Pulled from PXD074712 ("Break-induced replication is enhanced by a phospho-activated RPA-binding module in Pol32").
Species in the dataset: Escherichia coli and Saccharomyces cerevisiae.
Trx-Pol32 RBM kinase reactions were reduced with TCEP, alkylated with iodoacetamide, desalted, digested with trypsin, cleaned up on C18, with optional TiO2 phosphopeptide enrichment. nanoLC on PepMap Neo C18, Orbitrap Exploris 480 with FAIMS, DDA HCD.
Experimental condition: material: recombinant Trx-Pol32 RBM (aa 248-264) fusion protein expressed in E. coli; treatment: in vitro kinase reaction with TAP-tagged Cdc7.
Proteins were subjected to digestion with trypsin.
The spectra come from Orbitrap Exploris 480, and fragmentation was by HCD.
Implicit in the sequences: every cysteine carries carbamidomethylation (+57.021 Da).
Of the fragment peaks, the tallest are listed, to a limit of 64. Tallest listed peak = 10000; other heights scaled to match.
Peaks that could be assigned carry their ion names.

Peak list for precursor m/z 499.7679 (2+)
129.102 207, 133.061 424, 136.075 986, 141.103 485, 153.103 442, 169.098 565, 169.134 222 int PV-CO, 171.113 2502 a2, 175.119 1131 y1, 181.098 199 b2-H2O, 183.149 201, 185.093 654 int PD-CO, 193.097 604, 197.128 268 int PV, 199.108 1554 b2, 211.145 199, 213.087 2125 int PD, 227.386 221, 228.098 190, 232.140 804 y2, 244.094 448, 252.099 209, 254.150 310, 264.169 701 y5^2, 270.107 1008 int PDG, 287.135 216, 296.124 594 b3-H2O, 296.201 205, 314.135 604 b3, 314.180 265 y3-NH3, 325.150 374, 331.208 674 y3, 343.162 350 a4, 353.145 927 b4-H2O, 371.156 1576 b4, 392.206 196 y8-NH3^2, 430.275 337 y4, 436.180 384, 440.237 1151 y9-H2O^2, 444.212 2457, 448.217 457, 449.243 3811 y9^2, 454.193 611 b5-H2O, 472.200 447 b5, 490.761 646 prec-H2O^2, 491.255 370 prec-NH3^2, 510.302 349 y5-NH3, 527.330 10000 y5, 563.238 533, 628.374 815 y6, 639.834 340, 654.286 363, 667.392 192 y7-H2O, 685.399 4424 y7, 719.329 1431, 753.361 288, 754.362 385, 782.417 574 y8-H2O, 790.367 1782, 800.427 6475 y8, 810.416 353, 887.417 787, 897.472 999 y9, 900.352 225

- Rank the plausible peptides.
  TPDGTPVVGR [99%]

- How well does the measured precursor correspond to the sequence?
  The deviation from the calculated m/z of 499.7669 is +2.0 ppm.

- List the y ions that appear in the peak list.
  y1, y2, y3, y4, y5, y6, y7, y8 and y9.